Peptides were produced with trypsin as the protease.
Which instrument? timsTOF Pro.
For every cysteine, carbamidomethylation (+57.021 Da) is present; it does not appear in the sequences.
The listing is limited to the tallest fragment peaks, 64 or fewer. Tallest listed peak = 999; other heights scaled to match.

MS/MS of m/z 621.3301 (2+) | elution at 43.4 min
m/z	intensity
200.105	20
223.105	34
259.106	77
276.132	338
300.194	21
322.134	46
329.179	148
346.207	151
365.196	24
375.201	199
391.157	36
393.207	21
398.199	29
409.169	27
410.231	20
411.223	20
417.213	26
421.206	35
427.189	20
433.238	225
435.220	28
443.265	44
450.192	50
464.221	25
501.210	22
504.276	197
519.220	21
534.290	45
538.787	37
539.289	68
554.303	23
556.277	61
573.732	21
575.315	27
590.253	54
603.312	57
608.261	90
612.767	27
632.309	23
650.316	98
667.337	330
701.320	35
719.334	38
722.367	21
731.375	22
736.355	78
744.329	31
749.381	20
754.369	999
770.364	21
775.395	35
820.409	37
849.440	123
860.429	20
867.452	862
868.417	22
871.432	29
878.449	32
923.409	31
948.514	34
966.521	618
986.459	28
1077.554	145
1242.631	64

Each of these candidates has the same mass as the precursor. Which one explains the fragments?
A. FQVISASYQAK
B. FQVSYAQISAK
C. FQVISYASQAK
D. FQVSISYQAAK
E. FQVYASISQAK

Choose C, FQVISYASQAK. b and y ions matched in the spectrum: 8 for A, 4 for B, 10 for C, 6 for D and 6 for E.

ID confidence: 99%
Assignments: y3 +QAK = 346.207 | y4 +S = 433.238 | y5 +A = 504.276 | y6 +Y = 667.337 | y7 +S = 754.369 | y8 +I = 867.452 | y9 +V = 966.521 | b2 +FQ = 276.132 | b3 +V = 375.201 | b5 +IS = 575.315 | y3-17 = 329.179 | y6-17 = 650.316 | y7-18 = 736.355 | y8-18 = 849.440 | y9-18 = 948.514 | y10-17 = 1077.554 | y10-18^2 = 538.787 | b2-17 = 259.106 | int SYAS = 409.169 | int ISYA = 435.220